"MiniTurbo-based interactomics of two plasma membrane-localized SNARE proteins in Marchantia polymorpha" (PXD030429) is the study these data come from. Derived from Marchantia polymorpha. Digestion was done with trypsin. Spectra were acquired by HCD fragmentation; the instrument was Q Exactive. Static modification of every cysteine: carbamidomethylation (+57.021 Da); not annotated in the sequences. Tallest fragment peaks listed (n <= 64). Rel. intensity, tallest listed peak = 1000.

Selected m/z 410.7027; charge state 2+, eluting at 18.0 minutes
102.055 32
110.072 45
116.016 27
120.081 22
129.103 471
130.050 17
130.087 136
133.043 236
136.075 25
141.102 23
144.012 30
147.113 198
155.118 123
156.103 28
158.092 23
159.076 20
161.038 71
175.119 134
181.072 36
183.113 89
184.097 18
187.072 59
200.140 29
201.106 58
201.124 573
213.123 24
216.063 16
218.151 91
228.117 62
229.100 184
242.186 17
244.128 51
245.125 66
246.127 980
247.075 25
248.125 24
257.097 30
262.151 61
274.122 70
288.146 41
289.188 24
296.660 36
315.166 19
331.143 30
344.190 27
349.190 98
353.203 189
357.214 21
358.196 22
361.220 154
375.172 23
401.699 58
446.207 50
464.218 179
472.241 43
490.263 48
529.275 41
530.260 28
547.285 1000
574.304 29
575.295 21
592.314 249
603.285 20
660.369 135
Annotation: 175.119 y1, 262.151 y2, 361.220 y3, 490.263 y4, 547.285 y5, 660.369 y6, 274.122 b2, 331.143 b3, 158.092 y1-17, 245.125 y2-17, 344.190 y3-17, 529.275 y5-18, 530.260 y5-17, 133.043 a1, 246.127 a2, 401.699 prec-18(2+), 159.076 int GE-28, 187.072 int GE, 102.055 E immonium
Best match: CLGEVSR
Conf.: 99%
Mass error: -0.0 ppm
Matched intensity: 47%
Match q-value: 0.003
Species: Marchantia polymorpha
Termini: one end was not made by the enzyme